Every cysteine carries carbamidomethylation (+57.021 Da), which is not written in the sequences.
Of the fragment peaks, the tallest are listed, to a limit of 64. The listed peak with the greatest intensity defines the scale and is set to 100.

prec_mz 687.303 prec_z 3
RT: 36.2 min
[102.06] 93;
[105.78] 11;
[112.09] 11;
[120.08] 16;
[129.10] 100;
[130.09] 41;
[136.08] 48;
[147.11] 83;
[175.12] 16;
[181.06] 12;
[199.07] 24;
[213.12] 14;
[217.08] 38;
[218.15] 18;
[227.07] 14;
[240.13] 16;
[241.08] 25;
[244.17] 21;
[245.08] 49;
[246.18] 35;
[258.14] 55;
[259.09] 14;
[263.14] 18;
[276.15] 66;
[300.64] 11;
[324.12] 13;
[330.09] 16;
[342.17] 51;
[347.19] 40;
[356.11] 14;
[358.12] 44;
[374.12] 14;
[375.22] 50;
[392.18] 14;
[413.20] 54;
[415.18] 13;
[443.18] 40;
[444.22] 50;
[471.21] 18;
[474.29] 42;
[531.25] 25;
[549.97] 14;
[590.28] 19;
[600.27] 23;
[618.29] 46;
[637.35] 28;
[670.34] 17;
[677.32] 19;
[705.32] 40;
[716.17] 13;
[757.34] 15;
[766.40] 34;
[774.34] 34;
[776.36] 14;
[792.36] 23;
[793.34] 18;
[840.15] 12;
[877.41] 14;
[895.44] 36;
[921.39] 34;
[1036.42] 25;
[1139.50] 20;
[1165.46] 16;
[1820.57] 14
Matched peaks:
  147.11 y1
  276.15 y2
  375.22 y3
  474.29 y4
  637.35 y5
  766.40 y6
  895.44 y7
  1139.50 y9
  444.22 b4
  531.25 b5
  618.29 b6
  705.32 b7
  792.36 b8
  921.39 b9
  1036.42 b10
  1165.46 b11
  129.10 y1-H2O
  130.09 y1-NH3
  258.14 y2-H2O
  600.27 b6-H2O
  300.64 b6-H2O++
  774.34 b8-H2O
  677.32 a7
  199.07 internal-SE-H2O
  217.08 internal-SE
  227.07 internal-ED-H2O
  241.08 internal-EE-H2O
  245.08 internal-ED
  259.09 internal-EE
  263.14 internal-YV
  392.18 internal-EYV
  102.06 imm(E)
  112.09 imm(R-NH3)
  136.08 imm(Y)
Rank 1: RTADSSSSEDEEEYVVEK
Estimated confidence: very high, 99%
Intensity explained: 67%
Bonds covered: 14 of 17
Protein's organism: Homo sapiens
Stretches of unproven order: R1-D4

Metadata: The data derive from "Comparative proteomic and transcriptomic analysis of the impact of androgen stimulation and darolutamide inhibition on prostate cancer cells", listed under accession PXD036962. The origin of the sample is Homo sapiens. Conditions of this sample: strain: VCaP; material: prostate cancer cell line. The proteins had been digested by trypsin. Mass spectrometer: Q Exactive Plus. Fragmentation method: HCD.